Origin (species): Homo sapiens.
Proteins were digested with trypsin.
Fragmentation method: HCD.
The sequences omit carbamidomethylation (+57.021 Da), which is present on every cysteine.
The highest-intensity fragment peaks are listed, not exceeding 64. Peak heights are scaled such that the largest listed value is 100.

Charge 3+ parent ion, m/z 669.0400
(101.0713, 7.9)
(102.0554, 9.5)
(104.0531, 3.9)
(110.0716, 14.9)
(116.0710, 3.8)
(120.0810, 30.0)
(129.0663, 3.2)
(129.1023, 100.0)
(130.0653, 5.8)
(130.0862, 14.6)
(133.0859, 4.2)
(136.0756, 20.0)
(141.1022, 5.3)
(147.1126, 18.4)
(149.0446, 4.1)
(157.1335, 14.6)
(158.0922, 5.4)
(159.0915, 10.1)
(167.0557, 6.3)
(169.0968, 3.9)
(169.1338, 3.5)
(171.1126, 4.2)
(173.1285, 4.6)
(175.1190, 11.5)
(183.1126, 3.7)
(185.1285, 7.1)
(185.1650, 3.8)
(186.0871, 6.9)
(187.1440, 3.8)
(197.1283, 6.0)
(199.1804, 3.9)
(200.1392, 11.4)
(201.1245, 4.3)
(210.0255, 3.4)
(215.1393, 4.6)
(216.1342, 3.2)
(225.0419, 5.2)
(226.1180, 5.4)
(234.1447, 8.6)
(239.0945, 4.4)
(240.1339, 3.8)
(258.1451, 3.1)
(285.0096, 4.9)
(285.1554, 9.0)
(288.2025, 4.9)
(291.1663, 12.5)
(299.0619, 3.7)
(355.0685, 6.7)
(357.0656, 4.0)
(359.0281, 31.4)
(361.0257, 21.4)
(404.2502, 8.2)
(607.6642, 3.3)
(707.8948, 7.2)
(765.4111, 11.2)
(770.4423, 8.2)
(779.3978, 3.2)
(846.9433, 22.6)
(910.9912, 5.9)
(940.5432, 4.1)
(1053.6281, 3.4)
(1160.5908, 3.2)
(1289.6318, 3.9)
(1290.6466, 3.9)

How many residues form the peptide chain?
Peptide length = 17 residues.

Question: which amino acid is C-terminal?
That is lysine (K).

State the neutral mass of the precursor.
2004.098 Da, found by subtracting 1.00728 from the m/z and multiplying the difference by 3.

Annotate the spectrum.
101.0713 is imm Q; 102.0554 is imm E; 129.1023 is y1-H2O; 130.0862 is y1-NH3; 136.0756 is imm Y; 147.1126 is y1; 157.1335 is a2; 185.1285 is b2; 216.1342 is y2-H2O; 234.1447 is y2; 258.1451 is y5-H2O++; 291.1663 is y3; 404.2502 is y4; 607.6642 is y15+++; 707.8948 is y12++; 765.4111 is y13++; 846.9433 is y14++; 910.9912 is y15++

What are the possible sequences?
  LAKYN(deam)QLLRIEEELGSK, probability 90%
  LAKYNQ(deam)LLRIEEELGSK, probability 5%
The site of the modification is ambiguous.